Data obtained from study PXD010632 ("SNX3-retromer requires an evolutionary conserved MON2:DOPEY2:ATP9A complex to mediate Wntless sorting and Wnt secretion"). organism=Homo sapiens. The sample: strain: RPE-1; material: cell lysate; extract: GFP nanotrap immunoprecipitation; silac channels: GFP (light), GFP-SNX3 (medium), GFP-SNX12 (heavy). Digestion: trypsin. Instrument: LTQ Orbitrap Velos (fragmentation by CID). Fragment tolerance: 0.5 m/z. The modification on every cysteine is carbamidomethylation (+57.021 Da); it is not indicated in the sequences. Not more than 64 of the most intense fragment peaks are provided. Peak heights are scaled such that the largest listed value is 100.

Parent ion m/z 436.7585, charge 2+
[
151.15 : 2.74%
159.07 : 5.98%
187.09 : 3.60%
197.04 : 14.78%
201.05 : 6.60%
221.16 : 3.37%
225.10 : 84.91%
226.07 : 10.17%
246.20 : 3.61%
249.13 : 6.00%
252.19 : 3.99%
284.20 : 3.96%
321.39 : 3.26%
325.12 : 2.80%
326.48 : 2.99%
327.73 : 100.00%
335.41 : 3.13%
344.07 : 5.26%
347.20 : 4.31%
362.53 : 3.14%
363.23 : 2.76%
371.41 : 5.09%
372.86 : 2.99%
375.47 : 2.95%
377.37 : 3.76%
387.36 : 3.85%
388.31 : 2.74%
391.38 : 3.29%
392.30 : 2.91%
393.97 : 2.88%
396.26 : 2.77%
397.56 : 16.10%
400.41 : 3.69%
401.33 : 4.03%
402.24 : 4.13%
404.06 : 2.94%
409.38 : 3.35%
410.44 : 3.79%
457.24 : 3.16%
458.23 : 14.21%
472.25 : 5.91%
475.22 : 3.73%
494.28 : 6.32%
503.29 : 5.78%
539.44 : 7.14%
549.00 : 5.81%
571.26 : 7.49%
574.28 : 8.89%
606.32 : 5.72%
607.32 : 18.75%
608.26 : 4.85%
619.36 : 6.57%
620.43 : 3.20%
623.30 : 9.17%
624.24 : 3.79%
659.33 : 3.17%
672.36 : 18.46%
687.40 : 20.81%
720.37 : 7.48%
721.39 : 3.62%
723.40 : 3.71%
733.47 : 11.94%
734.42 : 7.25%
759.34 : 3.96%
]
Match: ISTISSVR[+10.0083]
Confidence in the match: 0.99
PTMs: a heavy SILAC label on R8; Molecular formula: C30[13C]6H67N7[15N]4O13; Mass error: +2.5 ppm; Share of listed intensity explained: 26%; Bonds covered: 3 of 7; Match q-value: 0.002; Protein's organism: Homo sapiens; Stretches of unproven order: T3-I4, S5-R8
Annotation: 201.05 -> b_2 | 327.73 -> y_6-H2O^2 | 458.23 -> y_4 | 672.36 -> y_6 | 759.34 -> y_7